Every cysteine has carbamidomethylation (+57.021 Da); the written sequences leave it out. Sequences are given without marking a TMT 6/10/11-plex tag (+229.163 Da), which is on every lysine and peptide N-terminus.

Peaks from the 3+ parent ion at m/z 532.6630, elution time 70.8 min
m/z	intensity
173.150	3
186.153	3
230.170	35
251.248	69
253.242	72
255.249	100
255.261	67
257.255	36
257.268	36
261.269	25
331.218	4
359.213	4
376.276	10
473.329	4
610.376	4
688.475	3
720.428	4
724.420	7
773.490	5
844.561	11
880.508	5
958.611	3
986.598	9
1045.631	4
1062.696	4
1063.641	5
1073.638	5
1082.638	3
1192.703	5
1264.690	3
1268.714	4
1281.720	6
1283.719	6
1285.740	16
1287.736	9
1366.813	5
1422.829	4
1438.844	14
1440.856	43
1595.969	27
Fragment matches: 376.28 -> y1, 610.38 -> y3, 724.42 -> y4, 880.51 -> y6, 359.21 -> b1, 773.49 -> b3, 986.60 -> b5, 1073.64 -> b6, 331.22 -> a1, 688.48 -> a2, 958.61 -> a5, 1595.97 -> p, 230.17 -> whole tag
Best candidate: EKGVNSFK [0.90]
Modified residues: only the fixed ones
Formula: C64[13C]12H125N14[15N]3O19
Precursor mass error: +1.3 ppm
Intensity explained: 18%
Bonds covered: 7 of 7
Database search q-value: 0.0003
Observed mass: 1594.967 Da
Residues the ladder does not order: none

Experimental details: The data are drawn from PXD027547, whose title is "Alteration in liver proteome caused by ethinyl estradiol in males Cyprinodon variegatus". Source organism: Cyprinodon variegatus. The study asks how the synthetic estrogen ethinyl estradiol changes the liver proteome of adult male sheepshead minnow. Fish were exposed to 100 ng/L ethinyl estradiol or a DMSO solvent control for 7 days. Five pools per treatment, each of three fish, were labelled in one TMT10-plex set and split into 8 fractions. Protein cleavage by trypsin. Analysis was carried out on LTQ Orbitrap Elite.